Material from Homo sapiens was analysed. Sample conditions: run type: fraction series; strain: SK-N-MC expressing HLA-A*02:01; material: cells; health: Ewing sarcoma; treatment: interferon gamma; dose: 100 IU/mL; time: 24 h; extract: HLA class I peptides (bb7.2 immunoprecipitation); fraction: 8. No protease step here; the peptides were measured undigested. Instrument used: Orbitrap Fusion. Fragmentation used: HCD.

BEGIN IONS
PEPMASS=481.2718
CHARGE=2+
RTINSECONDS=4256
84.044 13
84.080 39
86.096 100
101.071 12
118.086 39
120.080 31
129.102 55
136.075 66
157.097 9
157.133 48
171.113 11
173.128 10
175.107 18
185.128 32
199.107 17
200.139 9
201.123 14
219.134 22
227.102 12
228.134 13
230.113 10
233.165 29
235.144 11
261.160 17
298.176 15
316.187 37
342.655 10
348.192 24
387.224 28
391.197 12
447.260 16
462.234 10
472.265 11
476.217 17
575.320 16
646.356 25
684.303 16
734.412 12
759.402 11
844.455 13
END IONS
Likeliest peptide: ALYVQAPTV
Match confidence: very strong, 99%
Alternative assignments: nothing close
PTMs: none | Elemental formula: C45H72N10O13 | Matched intensity: 67% | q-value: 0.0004 | Precursor neutral mass: 960.529 Da
Fragment ions:
86.096,immonium L/I
136.075,immonium Y
157.133,a2
118.086,y1
316.187,y3
185.128,b2
387.224,y4
646.356,b6
348.192,b3
219.134,y2
199.107,internal-PT
575.320,b5
447.260,b4
298.176,y3-H2O
201.123,y2-H2O
84.044,immonium Q-NH3
844.455,b8
228.134,internal-VQ
391.197,internal-YVQ
101.071,immonium Q
759.402,y7-H2O
171.113,internal-PT-CO
472.265,precursor-H2O++
462.234,internal-YVQA
200.139,internal-VQ-CO